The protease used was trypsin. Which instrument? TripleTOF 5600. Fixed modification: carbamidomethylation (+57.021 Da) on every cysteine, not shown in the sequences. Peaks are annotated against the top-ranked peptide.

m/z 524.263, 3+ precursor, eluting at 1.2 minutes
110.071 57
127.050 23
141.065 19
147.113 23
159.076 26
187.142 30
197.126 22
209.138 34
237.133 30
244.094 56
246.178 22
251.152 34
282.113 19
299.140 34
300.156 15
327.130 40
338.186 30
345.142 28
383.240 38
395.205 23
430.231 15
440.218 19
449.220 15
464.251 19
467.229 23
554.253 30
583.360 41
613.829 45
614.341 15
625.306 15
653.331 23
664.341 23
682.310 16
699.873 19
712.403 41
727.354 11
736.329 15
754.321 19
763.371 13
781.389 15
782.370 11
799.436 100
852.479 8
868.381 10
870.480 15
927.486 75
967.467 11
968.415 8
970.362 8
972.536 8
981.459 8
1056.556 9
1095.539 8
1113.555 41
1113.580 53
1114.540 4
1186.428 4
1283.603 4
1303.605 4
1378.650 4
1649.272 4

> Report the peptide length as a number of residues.
Its length is 16 residues.

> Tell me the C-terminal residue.
The residue is lysine (K).

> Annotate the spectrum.
110.071 [Imm-H], 141.065 [int(AS-H2O)], 147.113 [y1], 159.076 [int(AS)], 244.094 [b3], 246.178 [y2], 251.152 [int(LH)], 300.156 [int(LGE)], 327.130 [b4-H2O], 338.186 [int(SLH)], 345.142 [b4], 383.240 [y3], 440.218 [b5-H2O], 464.251 [y9++], 467.229 [int(ESLH)], 583.360 [y5], 613.829 [y12++], 664.341 [y13++], 699.873 [y14++], 712.403 [y6], 799.436 [y7], 870.480 [y8], 927.486 [y9], 1095.539 [y11-H2O], 1113.555 [y11]

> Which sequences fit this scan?
GDATLGEGASESLHVK
Certainty: 0.99
Lower-ranked matches: none in contention

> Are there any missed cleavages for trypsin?
There are none.

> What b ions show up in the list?
b3 and b4.